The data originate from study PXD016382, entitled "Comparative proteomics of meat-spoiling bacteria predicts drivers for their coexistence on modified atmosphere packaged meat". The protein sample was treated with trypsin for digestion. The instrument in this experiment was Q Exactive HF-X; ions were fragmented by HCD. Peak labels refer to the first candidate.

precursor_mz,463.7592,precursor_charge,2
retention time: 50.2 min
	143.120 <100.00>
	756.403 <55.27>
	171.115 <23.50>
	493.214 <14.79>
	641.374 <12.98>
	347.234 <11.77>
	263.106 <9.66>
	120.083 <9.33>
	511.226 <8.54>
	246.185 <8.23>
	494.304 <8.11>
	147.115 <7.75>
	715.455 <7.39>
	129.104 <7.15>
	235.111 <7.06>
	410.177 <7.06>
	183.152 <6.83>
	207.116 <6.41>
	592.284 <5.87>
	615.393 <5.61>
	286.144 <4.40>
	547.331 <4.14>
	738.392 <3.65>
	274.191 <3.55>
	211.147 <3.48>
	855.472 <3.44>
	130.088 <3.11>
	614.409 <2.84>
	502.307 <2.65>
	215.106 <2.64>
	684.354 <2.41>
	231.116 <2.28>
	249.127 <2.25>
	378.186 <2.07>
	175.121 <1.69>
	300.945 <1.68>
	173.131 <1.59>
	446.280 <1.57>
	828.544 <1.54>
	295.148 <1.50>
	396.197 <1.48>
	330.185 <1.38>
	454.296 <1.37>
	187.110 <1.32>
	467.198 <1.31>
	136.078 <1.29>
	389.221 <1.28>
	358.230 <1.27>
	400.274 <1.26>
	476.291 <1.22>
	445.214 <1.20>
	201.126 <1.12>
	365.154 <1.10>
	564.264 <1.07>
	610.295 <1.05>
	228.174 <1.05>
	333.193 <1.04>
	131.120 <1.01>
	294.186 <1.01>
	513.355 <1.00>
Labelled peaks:
- y1 +K, 147.115
- y2 +V, 246.185
- y3 +T, 347.234
- y4 +F, 494.304
- y5 +F, 641.374
- y6 +D, 756.403
- y7 +V, 855.472
- b2 +AV, 171.115
- b3 +D, 286.144
- y1-18, 129.104
- y1-17, 130.088
- y2-18, 228.174
- y4-18, 476.291
- y6-18, 738.392
- a2, 143.120
- internal TV-28, 173.131
- internal VD-28, 187.110
- internal TV, 201.126
- internal VD, 215.106
- internal FT-18, 231.116
- internal DF-28, 235.111
- internal FT, 249.127
- internal DF, 263.106
- internal FF, 295.148
- internal FFT-18, 378.186
- internal FFT, 396.197
- internal DFF, 410.177
- internal DFFT, 511.226
- Imm-F, 120.083
Best match: AVDFFTVK
Probability: 99%
Formula: C45H67N9O12 | Calculated monoisotopic mass: 925.4909 Da | Cleavages seen: 7 of 7 | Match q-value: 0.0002 | Measured neutral mass: 925.504 Da | Order not fixed by the main ion series: none